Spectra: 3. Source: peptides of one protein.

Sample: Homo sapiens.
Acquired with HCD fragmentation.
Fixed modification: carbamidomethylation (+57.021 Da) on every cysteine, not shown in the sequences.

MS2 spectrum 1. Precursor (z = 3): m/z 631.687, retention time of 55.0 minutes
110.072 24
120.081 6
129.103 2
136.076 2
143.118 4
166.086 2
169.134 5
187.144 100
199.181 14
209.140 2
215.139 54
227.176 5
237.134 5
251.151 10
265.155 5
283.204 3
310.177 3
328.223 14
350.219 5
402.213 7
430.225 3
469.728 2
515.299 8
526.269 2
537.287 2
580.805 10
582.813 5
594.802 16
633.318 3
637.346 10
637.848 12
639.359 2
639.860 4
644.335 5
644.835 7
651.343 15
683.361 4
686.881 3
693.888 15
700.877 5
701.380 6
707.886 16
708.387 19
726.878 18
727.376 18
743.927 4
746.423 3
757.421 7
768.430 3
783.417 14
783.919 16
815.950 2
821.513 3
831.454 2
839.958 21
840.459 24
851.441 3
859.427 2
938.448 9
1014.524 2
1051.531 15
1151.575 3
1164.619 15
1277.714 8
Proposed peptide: TLLISTLHRPMDLHVF (99%)
Matched peaks:
166.086 y1
265.155 y2
402.213 y3
515.299 y4
1014.524 y8
1151.575 y9
683.361 y11++
726.878 y12++
783.417 y13++
839.958 y14++
215.139 b2
328.223 b3
746.423 b13++
831.454 y14-NH3++
187.144 a2
199.181 internal-LL-CO
209.140 internal-HV-CO
227.176 internal-LL
237.134 internal-HV
251.151 internal-LH
350.219 internal-LHV
110.072 H immonium
120.081 F immonium
727.376 y12++ M+1
783.919 y13++ M+1
840.459 y14++ M+1

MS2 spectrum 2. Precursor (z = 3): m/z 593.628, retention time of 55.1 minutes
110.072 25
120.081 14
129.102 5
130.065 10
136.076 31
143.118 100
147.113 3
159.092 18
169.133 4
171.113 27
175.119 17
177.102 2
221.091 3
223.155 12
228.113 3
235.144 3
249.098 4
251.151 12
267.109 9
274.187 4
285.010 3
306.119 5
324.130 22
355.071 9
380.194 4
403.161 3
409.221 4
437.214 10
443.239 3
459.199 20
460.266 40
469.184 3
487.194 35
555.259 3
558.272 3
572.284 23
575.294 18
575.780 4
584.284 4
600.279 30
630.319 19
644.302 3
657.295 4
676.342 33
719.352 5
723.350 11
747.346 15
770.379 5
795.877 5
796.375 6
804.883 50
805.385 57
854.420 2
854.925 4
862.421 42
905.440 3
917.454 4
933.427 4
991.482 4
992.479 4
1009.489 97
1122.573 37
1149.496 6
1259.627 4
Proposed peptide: AVYGEHIFWTDWVR (99%)
Matched peaks:
175.119 y1
274.187 y2
460.266 y3
575.294 y4
676.342 y5
862.421 y6
1009.489 y7
1122.573 y8
1259.627 y9
630.319 y9++
723.350 y11++
804.883 y12++
854.420 y13++
171.113 b2
657.295 b6
770.379 b7
917.454 b8
443.239 y3-NH3
558.272 y4-NH3
991.482 y7-H2O
795.877 y12-H2O++
796.375 y12-NH3++
143.118 a2
221.091 internal-YG
223.155 internal-HI-CO
249.098 internal-EH-H2O
251.151 internal-HI
267.109 internal-EH
306.119 internal-GEH-H2O
324.130 internal-GEH
380.194 internal-EHI
403.161 internal-WTD
437.214 internal-GEHI
487.194 internal-YGEH
110.072 H immonium
120.081 F immonium
136.076 Y immonium
159.092 W immonium
805.385 y12++ M+1
854.925 y13++ M+1
992.479 y7-H2O M+1

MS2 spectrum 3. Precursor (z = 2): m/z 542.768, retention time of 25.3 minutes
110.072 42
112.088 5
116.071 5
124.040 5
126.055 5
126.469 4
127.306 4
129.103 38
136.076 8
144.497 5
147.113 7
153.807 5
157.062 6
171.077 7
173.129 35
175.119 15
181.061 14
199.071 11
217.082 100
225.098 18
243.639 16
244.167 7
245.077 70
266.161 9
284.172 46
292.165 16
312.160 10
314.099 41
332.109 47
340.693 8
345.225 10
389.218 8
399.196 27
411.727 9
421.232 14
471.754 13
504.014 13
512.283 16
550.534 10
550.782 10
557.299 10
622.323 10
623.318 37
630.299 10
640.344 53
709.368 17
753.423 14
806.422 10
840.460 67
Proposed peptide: DESIQLDHK (99%)
Matched peaks:
147.113 y1
284.172 y2
399.196 y3
512.283 y4
640.344 y5
753.423 y6
840.460 y7
245.077 b2
332.109 b3
129.103 y1-H2O
266.161 y2-H2O
622.323 y5-H2O
623.318 y5-NH3
312.160 y5-NH3++
411.727 y7-H2O++
314.099 b3-H2O
217.082 a2
110.072 H immonium

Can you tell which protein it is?
Prolow-density lipoprotein receptor-related protein 1 (LRP1, Q07954).